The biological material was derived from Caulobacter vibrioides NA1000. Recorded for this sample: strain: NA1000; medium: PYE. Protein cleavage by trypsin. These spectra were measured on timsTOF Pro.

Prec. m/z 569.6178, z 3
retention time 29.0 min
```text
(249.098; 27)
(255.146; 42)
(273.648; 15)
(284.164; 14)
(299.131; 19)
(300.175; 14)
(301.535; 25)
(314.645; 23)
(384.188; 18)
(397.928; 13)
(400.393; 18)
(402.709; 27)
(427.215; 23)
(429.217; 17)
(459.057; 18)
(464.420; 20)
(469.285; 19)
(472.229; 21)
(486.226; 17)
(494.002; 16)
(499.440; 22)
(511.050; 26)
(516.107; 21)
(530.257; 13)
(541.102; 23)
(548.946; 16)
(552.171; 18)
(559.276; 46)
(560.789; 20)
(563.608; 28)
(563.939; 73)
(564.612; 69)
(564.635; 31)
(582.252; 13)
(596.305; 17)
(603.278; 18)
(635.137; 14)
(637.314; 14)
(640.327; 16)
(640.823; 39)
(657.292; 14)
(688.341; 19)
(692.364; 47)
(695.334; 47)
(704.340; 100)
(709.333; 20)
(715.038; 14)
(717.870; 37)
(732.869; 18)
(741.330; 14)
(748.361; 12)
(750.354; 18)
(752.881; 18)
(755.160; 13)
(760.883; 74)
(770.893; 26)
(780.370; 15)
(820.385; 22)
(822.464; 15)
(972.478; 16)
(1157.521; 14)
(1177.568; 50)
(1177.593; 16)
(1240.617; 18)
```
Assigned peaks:
y14++: 704.34
y15++: 760.88
p-NH3+++: 563.94
y6: 692.36
y14-H2O++: 695.33
b13-H2O++: 640.82
p-H2O+++: 563.61
y11++: 560.79
b3: 429.22
y12: 1177.59
int. PSV: 284.16
b2: 300.18
b4: 530.26
Possible sequences: {"WIETGGGEGKPSVFDK": 0.90}
Chemical formula: C77H115N19O25 | Theoretical neutral mass: 1705.8312 Da | Intensity explained: 31% | Cleavages seen: 6 of 15 | From protein: Pentapeptide repeat protein (CCNA_02343, A0A0H3C8U2) | Organism: Caulobacter vibrioides | Measured neutral mass: 1705.832 Da | Order not fixed by the main ion series: G6-K10, P11-K16